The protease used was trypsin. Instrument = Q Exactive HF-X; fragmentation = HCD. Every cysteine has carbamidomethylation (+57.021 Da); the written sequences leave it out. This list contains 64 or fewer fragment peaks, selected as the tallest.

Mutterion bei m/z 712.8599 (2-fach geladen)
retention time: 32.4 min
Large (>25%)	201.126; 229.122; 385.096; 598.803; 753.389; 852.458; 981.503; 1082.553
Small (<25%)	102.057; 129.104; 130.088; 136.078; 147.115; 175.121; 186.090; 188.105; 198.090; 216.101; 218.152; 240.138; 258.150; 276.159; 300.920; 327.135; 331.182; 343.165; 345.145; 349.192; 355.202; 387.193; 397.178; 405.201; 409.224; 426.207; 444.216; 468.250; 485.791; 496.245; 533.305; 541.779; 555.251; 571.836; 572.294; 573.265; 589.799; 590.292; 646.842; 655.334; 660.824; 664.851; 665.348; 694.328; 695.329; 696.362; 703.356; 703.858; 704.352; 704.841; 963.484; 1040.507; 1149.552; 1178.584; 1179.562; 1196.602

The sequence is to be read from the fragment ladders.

From precursor m/z 712.8599 and charge 2+, the neutral mass comes to 1423.705 Da.

y series, C-terminal residue first, counted from water plus a proton (19.018):
y1 147.115: +128.097 = K
y2 276.159: +129.044 = E
y3 405.201: +129.042 = E
y4 533.305: +128.104 = K
y5 696.362: +163.057 = Y
y6 753.389: +57.027 = G
y7 852.458: +99.069 = V
y8 981.503: +129.045 = E
y9 1082.553: +101.050 = T
y10 1196.602: +114.049 = N
MH+ minus the last y ion: 228.11 = a mass that would fit D + L/I, or E + V, or M + P

Starting from a proton (1.007), the b series reads from the N-terminus:
b2 229.122: +228.115 = a mass that would fit D + L/I, or E + V
b3 343.165: +114.043 = N
b4 444.216: +101.051 = T
b5 573.265: +129.049 = E
b? 1149.552: +576.287 = residues left unassigned
(MH+ - H2O) less the final b ion: 257.15 = a mass that would fit E + K, or R + T

So far the sequence reads {228.115}NTEVGYKEEK, with masses in place of the unread parts.

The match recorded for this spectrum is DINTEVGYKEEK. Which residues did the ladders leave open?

DI weighs 228.111, for the gap of 228.115.
Whole peptide: calculated 1423.683 Da, measured 1423.705.

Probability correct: 99%
Labelled peaks: a2 201.13, y6 753.39, y7 852.46, b2 229.12, y10++ 598.80, y9 1082.55, y8 981.50, y10 1196.60, prec-NH3++ 704.35, prec-H2O++ 703.86, y1-H2O 129.10, NT internal 216.10, b3 343.17, y1 147.12, y2 276.16, y10-NH3++ 590.29, y10-H2O++ 589.80, b4 444.22, y2-H2O 258.15, b5-H2O 555.25, y4 533.31, Y immonium 136.08, b4-H2O 426.21, y1-NH3 130.09, y3-H2O 387.19, y8-H2O 963.48, y9++ 541.78, NT-H2O internal 198.09, NT-CO internal 188.11, y3 405.20, b5 573.27, y5 696.36, NTE internal 345.15, y10-NH3 1179.56, GYK internal 349.19, NTE-H2O internal 327.14, y10-H2O 1178.58, E immonium 102.06, b10 1149.55